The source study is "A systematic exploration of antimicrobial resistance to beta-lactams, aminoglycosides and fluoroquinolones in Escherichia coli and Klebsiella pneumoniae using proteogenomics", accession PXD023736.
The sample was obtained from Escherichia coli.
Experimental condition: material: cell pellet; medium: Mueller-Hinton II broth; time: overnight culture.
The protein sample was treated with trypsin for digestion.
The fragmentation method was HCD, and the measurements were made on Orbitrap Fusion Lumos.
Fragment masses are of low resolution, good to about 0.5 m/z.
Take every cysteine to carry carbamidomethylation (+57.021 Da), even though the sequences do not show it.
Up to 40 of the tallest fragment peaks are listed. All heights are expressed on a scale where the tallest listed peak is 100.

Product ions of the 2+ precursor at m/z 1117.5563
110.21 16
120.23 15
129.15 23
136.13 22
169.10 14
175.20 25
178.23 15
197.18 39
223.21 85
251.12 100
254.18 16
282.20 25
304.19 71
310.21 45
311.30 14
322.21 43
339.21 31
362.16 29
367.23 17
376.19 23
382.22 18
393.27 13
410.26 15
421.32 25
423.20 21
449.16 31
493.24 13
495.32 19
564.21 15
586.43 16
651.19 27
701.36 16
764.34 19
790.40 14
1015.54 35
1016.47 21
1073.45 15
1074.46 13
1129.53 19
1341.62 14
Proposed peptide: HLAVSSFSM[Oxidation]ENPQGFGLLQR 0.90
Theoretical neutral mass: 2233.0950 Da
Precursor error: +1.4 ppm
Share of listed intensity explained: 46%
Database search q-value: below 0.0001
From protein: Glucans biosynthesis protein G (mdoG, P67556)
Position in protein: 296-315
Ion assignments: Imm-F (120.23), y1 (175.20), a2 (223.21), b2 (251.12), b3-H2O (304.19), b3 (322.21), a4 (393.27), b4 (421.32), y5 (586.43), y7 (790.40), y9 (1015.54), y9 iso1 (1016.47), y10 (1129.53)